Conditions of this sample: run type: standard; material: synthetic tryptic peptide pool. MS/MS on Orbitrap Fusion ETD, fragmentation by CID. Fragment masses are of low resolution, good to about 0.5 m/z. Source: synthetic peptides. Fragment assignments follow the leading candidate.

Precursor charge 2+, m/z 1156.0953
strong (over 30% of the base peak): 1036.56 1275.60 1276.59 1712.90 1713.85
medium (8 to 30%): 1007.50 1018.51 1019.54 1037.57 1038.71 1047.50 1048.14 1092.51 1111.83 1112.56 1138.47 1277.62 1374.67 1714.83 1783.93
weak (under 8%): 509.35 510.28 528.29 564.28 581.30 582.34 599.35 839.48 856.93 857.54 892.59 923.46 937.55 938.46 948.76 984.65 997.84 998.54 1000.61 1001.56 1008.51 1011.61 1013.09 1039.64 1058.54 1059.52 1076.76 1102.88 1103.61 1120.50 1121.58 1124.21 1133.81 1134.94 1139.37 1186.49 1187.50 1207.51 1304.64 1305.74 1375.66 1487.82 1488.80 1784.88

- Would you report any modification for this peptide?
  No modification to report.

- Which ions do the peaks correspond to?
  1275.60	y13
1276.59	y13 M+1
1036.56	b11
1712.90	y17
1713.85	y17 M+1
1111.83	b23²⁺ or y23-H2O²⁺
1037.57	b11 M+1
1047.50	b22²⁺
1018.51	b11-H2O
1007.50	y10
1374.67	y14
1783.93	y18
599.35	b7
1784.88	y18 M+1
1375.66	y14 M+1
937.55	b10
581.30	b7-H2O
856.93	y17²⁺
1013.09	y21²⁺
1304.64	b14
510.28	b6-H2O
1103.61	y11-H2O
1120.50	y23²⁺
1305.74	b14 M+1
1121.58	y11
938.46	b10 M+1
984.65	y20²⁺
528.29	b6
1487.82	y15
839.48	y8
1488.80	y15 M+1

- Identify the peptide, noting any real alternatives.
  ASQGALAPQLVPGNPAGHAEQVQA 0.99

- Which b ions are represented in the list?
  b6, b7, b10, b11, b14 and b22.

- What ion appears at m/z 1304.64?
  m/z 1304.64 is identified as b14, representing the first 14 residues (ASQGALAPQLVPGN), charge 1+.

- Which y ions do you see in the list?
  y8, y10, y11, y13, y14, y15, y17, y18, y20, y21 and y23.